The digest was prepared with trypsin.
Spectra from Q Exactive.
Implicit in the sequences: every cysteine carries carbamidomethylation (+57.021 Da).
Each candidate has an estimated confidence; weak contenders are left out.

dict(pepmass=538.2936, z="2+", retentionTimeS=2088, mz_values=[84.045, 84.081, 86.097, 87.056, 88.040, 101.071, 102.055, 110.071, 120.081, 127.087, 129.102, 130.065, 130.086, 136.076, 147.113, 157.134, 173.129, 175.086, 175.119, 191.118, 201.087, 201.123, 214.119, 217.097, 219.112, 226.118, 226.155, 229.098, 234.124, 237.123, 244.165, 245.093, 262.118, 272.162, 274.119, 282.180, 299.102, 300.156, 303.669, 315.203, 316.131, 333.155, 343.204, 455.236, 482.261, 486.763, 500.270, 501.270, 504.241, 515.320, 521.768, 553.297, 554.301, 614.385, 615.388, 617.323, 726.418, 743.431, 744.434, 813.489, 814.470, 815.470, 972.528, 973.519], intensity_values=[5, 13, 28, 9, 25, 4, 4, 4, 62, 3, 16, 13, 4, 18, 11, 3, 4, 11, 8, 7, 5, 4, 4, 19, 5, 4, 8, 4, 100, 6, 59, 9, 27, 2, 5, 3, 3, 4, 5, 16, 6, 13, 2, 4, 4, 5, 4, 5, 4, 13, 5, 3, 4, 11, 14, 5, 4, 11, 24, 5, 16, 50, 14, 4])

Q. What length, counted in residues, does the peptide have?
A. Its length is 10 residues.

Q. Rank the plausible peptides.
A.
- NFAEVSLAPK (prob. 99%)

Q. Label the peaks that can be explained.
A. 234.124 -> a2 | 120.081 -> immonium F | 244.165 -> y2 | 86.097 -> immonium L/I | 262.118 -> b2 | 315.203 -> y3 | 814.470 -> y8 | 129.102 -> y1-H2O | 84.081 -> immonium K-NH3 | 515.320 -> y5 | 333.155 -> b3 | 614.385 -> y6 | 147.113 -> y1 | 743.431 -> y7 | 245.093 -> b2-NH3 | 87.056 -> a1 | 226.155 -> y2-H2O | 191.118 -> internal-FA-CO | 316.131 -> b3-NH3 | 201.087 -> internal-AE | 219.112 -> internal-FA | 84.045 -> immonium E-H2O | 102.055 -> immonium E | 201.123 -> internal-SL | 173.129 -> internal-SL-CO | 130.086 -> y1-NH3 | 300.156 -> internal-AEV | 282.180 -> internal-LAP | 272.162 -> internal-SLA

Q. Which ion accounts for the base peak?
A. Peak at m/z 234.124, assigned a2: the first 2 residues (NF), charge 1+, minus CO.

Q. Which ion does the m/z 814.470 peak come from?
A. The peak at m/z 814.470 is assigned to y8, which represents the last 8 residues (AEVSLAPK), charge 1+.

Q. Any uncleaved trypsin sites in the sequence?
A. There are none.